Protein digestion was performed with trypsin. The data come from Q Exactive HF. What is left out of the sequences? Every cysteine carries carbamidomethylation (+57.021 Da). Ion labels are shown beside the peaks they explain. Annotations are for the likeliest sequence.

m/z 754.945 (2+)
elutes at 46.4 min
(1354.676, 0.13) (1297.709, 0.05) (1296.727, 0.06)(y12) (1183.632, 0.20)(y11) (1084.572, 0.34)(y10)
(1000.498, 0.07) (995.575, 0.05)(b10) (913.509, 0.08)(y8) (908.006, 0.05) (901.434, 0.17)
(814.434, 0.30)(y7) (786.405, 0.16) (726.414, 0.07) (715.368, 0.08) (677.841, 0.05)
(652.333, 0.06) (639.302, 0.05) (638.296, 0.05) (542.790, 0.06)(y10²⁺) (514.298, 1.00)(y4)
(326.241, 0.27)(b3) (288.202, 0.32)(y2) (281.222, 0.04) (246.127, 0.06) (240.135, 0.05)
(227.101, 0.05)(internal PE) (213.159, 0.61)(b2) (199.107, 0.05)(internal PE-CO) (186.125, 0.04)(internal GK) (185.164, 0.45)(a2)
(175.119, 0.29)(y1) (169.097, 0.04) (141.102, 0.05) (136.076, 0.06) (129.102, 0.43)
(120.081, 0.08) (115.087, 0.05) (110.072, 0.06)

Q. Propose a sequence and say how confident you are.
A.
* VILVGNVGKDPEIR 99%

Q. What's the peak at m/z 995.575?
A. Identity of m/z 995.575: b10 - the first 10 residues (VILVGNVGKD), charge 1+.

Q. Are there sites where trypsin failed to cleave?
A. 1, located after K9.

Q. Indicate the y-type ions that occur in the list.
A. y1, y2, y4, y7, y8, y10, y11 and y12.

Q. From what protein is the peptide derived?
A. Single-stranded DNA-binding protein (SAMN04488557_1131, A0A1I7N2Q4, Hyphomicrobium facile), residues 8 to 21 (not unique: other genes encoding it, 1).